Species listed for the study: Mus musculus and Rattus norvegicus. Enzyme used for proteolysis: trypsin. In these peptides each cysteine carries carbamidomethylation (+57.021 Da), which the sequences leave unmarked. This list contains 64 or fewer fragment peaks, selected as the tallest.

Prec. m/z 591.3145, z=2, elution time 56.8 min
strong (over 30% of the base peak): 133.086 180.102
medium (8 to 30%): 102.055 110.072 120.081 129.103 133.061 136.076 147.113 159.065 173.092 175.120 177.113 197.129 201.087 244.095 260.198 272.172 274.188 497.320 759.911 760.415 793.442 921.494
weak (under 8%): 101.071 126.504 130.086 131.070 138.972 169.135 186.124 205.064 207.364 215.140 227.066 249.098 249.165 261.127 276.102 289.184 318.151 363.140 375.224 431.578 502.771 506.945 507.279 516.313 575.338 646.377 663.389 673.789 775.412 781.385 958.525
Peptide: LM[+15.9949]GAFASLDLK (99%)
Chemical formula: C53H88N12O16S
Calculated mass: 1180.6162 Da
Error: -1.5 ppm
Share of listed intensity explained: 25%
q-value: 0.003
Observed mass: 1180.614 Da
Matched peaks: 120.081 = imm F, 129.103 = y1-18, 130.086 = y1-17, 147.113 = y1, 197.129 = b2-64, 260.198 = y2, 261.127 = b2, 318.151 = b3, 375.224 = y3, 575.338 = y5, 646.377 = y6, 793.442 = y7, 921.494 = y9